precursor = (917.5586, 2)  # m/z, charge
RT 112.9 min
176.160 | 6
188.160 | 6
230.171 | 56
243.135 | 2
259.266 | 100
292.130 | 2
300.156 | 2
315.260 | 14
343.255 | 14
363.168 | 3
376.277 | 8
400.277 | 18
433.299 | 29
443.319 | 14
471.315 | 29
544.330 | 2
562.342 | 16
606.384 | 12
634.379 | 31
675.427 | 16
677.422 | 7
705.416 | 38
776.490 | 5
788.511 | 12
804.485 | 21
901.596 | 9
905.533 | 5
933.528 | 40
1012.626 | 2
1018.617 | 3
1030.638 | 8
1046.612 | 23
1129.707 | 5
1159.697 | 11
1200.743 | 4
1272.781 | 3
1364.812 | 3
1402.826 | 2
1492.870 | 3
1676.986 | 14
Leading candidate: [TMT6plex]-LGAYAVELLLEGK[TMT6plex] - 99%
Theoretical neutral mass: 1833.1017 Da | Backbone bonds with an ion: 12 of 12 | Protein's organism: Bacillus subtilis | Precursor neutral mass: 1833.103 Da
Fragment matches:
mz,ion
230.171,whole tag
243.135,internal EL
292.130,internal GAY
300.156,internal AVE
315.260,a1
343.255,b1
363.168,internal GAYA
376.277,y1
400.277,b2
433.299,y2
443.319,a3
471.315,b3
544.330,y3-H2O
562.342,y3
606.384,a4
634.379,b4
675.427,y4
677.422,a5
705.416,b5
776.490,a6
788.511,y5
804.485,b6
901.596,y6
905.533,a7
933.528,b7
1012.626,y7-H2O
1018.617,a8
1030.638,y7
1046.612,b8
1129.707,y8
1159.697,b9
1200.743,y9
1272.781,b10

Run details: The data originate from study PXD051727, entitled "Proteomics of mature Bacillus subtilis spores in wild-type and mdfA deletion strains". Sample species: Bacillus subtilis PY79. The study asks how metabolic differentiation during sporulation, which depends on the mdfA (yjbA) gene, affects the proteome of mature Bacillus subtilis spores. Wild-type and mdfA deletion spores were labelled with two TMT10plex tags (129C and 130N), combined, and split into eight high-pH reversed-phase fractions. Sample conditions: strain: PY79; material: mature spores; extract: high pH reversed-phase peptide fraction; fraction: 6. enzyme=trypsin. Data acquired on Orbitrap Fusion.